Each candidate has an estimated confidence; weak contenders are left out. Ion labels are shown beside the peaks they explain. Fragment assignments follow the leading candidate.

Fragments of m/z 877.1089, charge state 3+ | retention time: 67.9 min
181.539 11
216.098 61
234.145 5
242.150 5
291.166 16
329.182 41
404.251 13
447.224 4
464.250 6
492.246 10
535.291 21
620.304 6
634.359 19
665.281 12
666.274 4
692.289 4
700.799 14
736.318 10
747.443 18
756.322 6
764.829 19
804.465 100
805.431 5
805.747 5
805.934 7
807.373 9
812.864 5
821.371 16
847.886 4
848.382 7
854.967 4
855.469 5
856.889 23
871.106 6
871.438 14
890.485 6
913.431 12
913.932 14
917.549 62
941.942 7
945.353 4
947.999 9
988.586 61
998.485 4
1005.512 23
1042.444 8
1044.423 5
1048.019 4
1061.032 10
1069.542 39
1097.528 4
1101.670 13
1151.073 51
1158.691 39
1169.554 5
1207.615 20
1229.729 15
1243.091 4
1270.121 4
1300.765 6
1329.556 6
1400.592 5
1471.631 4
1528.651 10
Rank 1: unknown
Neutral mass: 2628.305 Da

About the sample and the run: Sample from Homo sapiens. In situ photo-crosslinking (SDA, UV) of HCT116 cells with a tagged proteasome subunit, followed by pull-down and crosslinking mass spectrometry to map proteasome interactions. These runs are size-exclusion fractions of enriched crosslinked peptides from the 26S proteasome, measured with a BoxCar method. Digestion enzyme: trypsin. Spectra were acquired on Orbitrap Eclipse.